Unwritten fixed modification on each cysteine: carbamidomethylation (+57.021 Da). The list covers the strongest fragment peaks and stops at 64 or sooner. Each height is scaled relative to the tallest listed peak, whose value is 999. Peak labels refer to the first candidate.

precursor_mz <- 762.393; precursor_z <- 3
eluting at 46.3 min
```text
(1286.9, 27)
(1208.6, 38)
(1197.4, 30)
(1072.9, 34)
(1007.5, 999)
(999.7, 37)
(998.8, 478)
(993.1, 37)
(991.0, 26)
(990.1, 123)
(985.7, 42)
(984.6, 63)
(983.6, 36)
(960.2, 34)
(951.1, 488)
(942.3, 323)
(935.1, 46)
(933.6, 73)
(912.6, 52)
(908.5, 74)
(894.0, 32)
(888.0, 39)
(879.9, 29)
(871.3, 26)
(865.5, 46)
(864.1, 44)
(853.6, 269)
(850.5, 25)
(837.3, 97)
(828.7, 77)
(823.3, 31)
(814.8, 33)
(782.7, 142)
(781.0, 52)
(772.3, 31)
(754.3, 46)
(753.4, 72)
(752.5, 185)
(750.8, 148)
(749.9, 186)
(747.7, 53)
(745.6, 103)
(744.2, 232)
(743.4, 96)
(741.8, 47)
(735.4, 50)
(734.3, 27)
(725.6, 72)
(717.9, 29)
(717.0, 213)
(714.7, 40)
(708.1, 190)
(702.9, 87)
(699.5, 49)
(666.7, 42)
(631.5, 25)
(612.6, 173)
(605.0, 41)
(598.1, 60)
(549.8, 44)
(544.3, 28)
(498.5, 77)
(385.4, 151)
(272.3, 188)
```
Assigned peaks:
272.3  y2
385.4  y3
498.5  y4
612.6  y5
725.6  y6
782.7  y7
853.6  y8
699.5  b6
912.6  b8
983.6  b9
717.0  b13^2+
752.5  b14^2+
781.0  b15^2+
951.1  b18^2+
1007.5  b19^2+
743.4  b14-H2O^2+
942.3  b18-H2O^2+
708.1  b13-H2O^2+ or y20^3+
837.3  y16^2+ or b16^2+
998.8  y9-H2O or b19-H2O^2+
Candidate sequences:
  YHPLTSNVADNGYAGLNIIPR: almost certain
Modified residues: none
Chemical formula: C102H157N29O31
Theoretical neutral mass: 2284.1600 Da
Stretches of unproven order: Y1-S6, N7-V8, D10-Y13, P20-R21

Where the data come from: The analysed material came from Verticillium longisporum. Protease used: trypsin. Tandem mass spectra were obtained on LTQ Orbitrap Velos by means of CID fragmentation. Fragment m/z values are accurate only to about 0.5.